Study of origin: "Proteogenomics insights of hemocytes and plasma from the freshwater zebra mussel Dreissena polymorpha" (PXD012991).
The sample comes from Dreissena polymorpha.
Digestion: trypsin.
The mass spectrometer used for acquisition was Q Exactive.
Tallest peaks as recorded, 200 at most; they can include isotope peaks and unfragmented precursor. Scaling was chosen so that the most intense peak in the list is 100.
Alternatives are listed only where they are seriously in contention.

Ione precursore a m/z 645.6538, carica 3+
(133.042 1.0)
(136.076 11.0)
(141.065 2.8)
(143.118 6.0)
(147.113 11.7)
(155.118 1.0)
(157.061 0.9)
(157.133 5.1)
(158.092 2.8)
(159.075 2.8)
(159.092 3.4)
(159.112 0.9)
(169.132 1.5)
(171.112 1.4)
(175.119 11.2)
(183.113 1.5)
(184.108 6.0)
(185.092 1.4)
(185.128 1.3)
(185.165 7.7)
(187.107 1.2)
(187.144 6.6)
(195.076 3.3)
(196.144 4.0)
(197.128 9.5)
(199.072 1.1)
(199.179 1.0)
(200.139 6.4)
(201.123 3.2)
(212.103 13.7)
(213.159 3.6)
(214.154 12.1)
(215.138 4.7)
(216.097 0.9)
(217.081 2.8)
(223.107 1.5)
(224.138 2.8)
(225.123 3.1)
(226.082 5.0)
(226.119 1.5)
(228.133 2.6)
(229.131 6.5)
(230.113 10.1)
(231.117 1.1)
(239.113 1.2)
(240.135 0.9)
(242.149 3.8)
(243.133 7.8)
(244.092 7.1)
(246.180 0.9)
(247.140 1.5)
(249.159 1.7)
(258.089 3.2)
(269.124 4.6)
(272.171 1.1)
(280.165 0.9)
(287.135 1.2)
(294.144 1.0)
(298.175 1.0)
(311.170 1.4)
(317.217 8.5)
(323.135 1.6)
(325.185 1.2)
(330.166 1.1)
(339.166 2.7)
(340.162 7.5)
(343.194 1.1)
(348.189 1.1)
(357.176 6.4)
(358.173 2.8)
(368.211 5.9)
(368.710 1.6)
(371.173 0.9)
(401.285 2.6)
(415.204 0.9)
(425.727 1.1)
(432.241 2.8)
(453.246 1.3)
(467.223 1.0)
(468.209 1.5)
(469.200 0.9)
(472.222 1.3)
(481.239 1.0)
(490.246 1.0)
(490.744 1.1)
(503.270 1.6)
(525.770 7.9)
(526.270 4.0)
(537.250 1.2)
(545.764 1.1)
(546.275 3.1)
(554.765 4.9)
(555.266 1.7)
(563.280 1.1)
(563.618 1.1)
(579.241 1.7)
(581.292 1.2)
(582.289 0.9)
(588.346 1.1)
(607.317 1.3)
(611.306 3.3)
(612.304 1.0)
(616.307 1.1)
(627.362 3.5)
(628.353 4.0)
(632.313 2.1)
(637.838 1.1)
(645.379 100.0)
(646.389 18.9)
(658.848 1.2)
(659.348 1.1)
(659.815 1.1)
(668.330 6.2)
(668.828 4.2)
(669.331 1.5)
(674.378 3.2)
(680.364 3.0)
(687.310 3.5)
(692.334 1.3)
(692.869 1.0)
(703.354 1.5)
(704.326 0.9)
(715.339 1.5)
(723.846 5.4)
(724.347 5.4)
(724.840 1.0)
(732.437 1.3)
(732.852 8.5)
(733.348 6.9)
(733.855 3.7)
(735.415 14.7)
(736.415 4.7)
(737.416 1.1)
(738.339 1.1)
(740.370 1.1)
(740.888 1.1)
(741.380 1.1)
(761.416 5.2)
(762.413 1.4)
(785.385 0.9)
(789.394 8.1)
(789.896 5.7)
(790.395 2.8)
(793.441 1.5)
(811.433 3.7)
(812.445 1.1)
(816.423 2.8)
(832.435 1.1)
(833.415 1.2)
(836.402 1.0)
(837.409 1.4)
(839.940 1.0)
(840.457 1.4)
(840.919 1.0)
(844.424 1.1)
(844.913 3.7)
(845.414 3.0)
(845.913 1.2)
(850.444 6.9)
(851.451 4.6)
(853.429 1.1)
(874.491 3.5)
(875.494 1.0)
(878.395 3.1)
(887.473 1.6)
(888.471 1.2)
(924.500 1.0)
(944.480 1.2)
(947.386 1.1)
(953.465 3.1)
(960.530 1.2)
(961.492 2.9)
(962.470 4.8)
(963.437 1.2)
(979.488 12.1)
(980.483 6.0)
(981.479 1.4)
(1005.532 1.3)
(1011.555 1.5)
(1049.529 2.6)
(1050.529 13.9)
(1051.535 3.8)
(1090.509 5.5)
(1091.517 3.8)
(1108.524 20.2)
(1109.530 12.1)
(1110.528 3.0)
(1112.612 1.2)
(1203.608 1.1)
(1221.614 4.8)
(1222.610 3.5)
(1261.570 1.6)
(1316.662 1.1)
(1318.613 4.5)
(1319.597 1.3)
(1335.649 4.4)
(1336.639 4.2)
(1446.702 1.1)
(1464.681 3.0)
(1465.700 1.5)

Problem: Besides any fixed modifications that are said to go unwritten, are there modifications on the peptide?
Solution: Yes, the peptide has deamidation on N14.

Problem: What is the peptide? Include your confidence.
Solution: AGTQIENIEEDFRN[Deamidated]GLK - 0.98

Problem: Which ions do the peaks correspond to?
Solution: 147.11 y1 | 317.22 y3 | 159.11 y3 2+ | 432.24 y4 | 588.35 y5 | 735.42 y6 | 368.21 y6 2+ | 850.44 y7 | 425.73 y7 2+ | 979.49 y8 | 490.25 y8 2+ | 1108.52 y9 | 554.77 y9 2+ | 1221.61 y10 | 611.31 y10 2+ | 1335.65 y11 | 668.33 y11 2+ | 1464.68 y12 | 732.85 y12 2+ | 789.39 y13 2+ | 853.43 y14 2+ | 230.11 b3 | 358.17 b4 | 832.44 y7-H2O | 833.42 y7-NH3 | 962.47 y8-NH3 | 481.24 y8-H2O 2+ | 1090.51 y9-H2O | 545.76 y9-H2O 2+ | 1203.61 y10-H2O | 1318.61 y11-NH3 | 659.82 y11-NH3 2+ | 1446.70 y12-H2O | 723.85 y12-H2O 2+ | 844.42 y14-H2O 2+ | 844.91 y14-NH3 2+ | 212.10 b3-H2O | 340.16 b4-H2O | 453.25 b5-H2O | 141.07 int(GT-H2O) | 143.12 int(GL-CO) | 159.08 int(GT) | 171.11 int(GL) | 200.14 int(NI-CO) | 214.15 int(QI-CO) | 215.14 int(IE-CO) | 216.10 int(EN-CO) | 225.12 int(IE-H2O) | 226.08 int(EN-H2O) | 228.13 int(NI) | 242.15 int(QI) | 243.13 int(IE) | 244.09 int(EN) | 269.12 int(GTQ-H2O) | 287.14 int(GTQ) | 325.19 int(TQI-H2O) | 339.17 int(IEN-H2O) | 343.19 int(TQI) | 357.18 int(IEN) | 231.12 b3 isotope | 368.71 y6 2+ isotope | 490.74 y8 2+ isotope | 555.27 y9 2+ isotope | 668.83 y11 2+ isotope | 669.33 y11 2+ 2nd isotope | 724.35 y12-H2O 2+ isotope | 733.35 y12 2+ isotope | 733.86 y12 2+ 2nd isotope | 736.42 y6 isotope | 737.42 y6 2nd isotope | 789.90 y13 2+ isotope | 790.40 y13 2+ 2nd isotope | 845.41 y14-NH3 2+ isotope | 845.91 y14-NH3 2+ 2nd isotope | 851.45 y7 isotope | 980.48 y8 isotope | 981.48 y8 2nd isotope | 1091.52 y9-H2O isotope | 1109.53 y9 isotope | 1110.53 y9 2nd isotope | 1222.61 y10 isotope

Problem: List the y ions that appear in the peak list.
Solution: y1, y3, y4, y5, y6, y7, y8, y9, y10, y11, y12, y13 and y14.